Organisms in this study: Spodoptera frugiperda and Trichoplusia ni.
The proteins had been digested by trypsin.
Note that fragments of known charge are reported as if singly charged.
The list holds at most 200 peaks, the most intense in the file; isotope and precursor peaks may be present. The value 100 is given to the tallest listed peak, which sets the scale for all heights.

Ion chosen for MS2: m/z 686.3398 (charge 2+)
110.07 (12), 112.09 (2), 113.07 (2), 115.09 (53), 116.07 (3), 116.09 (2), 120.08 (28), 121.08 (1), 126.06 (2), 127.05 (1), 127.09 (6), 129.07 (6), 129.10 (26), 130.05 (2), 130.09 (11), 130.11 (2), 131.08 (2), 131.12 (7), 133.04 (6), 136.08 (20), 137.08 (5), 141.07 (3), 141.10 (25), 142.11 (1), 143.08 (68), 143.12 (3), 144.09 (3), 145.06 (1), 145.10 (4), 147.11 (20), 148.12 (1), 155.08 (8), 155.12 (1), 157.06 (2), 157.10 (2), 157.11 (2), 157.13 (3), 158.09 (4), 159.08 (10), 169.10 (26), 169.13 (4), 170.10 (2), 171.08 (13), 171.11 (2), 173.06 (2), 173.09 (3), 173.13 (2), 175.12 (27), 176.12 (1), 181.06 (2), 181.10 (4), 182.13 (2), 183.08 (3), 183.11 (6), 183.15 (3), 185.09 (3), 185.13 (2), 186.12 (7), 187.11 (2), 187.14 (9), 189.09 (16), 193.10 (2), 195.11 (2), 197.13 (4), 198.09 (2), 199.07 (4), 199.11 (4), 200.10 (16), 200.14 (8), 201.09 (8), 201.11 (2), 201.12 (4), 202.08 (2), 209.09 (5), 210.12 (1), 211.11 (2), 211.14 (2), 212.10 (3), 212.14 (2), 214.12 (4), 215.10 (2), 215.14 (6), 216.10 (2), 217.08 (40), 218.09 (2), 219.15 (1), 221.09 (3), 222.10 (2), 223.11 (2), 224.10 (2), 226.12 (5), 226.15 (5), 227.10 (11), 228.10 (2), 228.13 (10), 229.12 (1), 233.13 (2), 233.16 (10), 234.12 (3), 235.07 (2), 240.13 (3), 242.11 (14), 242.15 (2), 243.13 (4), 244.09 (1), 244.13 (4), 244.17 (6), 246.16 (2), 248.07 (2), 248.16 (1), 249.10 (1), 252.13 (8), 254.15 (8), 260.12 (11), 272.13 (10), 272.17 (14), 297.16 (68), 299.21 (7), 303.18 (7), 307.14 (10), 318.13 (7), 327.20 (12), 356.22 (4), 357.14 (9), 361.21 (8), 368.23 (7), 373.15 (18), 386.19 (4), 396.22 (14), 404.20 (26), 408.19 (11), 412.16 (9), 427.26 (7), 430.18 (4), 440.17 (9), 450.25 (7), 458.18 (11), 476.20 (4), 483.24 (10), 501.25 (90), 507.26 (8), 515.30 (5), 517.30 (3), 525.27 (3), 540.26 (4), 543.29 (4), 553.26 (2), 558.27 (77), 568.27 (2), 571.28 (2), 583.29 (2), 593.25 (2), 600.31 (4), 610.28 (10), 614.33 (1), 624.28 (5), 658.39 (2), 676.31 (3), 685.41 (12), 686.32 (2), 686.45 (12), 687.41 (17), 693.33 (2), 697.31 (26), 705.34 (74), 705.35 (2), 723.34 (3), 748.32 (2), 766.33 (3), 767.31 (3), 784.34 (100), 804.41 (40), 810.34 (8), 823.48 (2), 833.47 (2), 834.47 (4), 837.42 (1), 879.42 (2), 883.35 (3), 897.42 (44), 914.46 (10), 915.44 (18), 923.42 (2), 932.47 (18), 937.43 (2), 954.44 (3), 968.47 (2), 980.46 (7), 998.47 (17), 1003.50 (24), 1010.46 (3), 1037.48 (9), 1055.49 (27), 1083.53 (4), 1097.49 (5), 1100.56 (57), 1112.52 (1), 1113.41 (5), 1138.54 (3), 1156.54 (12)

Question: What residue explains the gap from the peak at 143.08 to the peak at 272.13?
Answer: The observed gap, 129.05, agrees with the residue mass of glutamate (E), 129.04.

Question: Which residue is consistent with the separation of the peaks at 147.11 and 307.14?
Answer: For a gap of 160.03, the match is cysteine (C) with carbamidomethylation, with residue mass 160.03.

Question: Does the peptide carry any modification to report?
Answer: Yes. Reportable: carbamidomethylation on C12.

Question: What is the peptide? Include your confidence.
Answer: AAEPAQVFGPPC(cam)K
How sure: 99%
Alternatives: n/a

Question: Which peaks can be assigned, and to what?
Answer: y4 501.25, y5 558.27, y6 705.34, b2 143.08, int PAQ 297.16, y10 1100.56, a2 115.09, y7 804.41, immonium F 120.08, y1-H2O 129.10, y3 404.20, y9 1003.50, y1 147.11, y8-NH3 915.44, y8 932.47, int PAQV 396.22, y1-NH3 130.09, y4-H2O 483.24, b3 272.13, y2 307.14, int GPPC(cam) 412.16, int GPP 252.13, immonium C(cam) 133.04, a3 244.13, int PAQVFG 600.31, y10-NH3 1083.53, b2 isotope 144.09, b6 568.27, a2 isotope 116.09, y1-H2O isotope 130.11, y1 isotope 148.12, immonium F isotope 121.08